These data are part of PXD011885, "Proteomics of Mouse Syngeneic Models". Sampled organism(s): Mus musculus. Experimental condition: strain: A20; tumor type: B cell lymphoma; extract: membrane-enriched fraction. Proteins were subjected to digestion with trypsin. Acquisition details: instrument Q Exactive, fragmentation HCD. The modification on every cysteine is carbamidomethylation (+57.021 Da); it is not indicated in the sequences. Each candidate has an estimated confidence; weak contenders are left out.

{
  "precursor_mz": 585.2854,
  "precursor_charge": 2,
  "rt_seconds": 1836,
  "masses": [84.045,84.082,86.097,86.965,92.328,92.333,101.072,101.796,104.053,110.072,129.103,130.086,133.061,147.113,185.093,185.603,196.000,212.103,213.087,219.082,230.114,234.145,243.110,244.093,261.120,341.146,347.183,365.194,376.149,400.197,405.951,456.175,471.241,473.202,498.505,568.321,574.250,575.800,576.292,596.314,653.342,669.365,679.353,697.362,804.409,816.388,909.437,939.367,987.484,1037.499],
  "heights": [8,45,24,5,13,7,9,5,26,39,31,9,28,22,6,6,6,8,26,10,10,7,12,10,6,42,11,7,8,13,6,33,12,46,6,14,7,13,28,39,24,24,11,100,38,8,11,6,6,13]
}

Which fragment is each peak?
133.061 = y1 | 261.120 = y2 | 376.149 = y3 | 473.202 = y4 | 574.250 = y5 | 400.197 = b3 | 596.314 = b5 | 697.362 = b6 | 909.437 = b8 | 1037.499 = b9 | 243.110 = y2-H2O | 244.093 = y2-NH3 | 456.175 = y4-NH3 | 679.353 = b6-H2O | 568.321 = a5 | 341.146 = ENP internal | 84.045 = immonium E-H2O | 101.072 = immonium Q

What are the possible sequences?
RENPVTPDQN (prob. 99%)

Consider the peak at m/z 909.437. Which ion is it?
The peak at m/z 909.437 is b8: the first 8 residues (RENPVTPD), charge 1+.

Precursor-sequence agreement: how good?
theoretical_mz=585.2809; error=+7.7 ppm.